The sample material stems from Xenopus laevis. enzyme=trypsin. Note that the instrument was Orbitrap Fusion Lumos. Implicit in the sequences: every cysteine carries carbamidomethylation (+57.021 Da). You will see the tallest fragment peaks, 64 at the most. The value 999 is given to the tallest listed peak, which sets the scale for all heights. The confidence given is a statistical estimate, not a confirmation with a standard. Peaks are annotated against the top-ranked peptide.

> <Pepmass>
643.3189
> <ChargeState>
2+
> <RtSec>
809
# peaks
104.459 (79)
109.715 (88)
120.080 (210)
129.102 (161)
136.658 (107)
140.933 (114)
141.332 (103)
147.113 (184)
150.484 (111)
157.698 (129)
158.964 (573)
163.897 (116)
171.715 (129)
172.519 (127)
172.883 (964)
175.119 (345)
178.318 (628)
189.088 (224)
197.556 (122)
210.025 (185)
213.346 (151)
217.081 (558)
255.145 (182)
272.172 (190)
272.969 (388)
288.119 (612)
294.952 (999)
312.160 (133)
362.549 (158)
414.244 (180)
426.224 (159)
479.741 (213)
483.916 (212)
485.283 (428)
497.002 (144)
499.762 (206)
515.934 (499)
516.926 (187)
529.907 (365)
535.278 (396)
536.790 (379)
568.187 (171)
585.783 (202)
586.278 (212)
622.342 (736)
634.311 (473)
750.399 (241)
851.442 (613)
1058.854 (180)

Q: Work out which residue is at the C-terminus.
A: The residue is arginine (R).

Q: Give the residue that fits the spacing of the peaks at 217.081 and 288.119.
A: The gap is 71.038, which matches alanine (A), residue mass 71.037.

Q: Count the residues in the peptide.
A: Number of residues: 12.

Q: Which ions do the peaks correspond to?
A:
m/z 175.119: y(1)
m/z 272.172: y(2)
m/z 414.244: y(4)
m/z 485.283: y(5)
m/z 622.342: y(6)
m/z 750.399: y(7)
m/z 851.442: y(8)
m/z 426.224: y(8)++
m/z 499.762: y(9)++
m/z 535.278: y(10)++
m/z 217.081: b(2)
m/z 288.119: b(3)
m/z 255.145: y(2)-NH3
m/z 189.088: a(2)
m/z 634.311: p-H2O++
m/z 120.080: imm. F

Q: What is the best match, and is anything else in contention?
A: SEAFTQHAAAPR (very strong)

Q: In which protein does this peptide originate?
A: Filamin-A isoform X1 (LOC108699999, A0A8J1LP05), residues 2538 to 2549 (not unique: other genes encoding it, 1).

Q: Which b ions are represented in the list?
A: b2 and b3.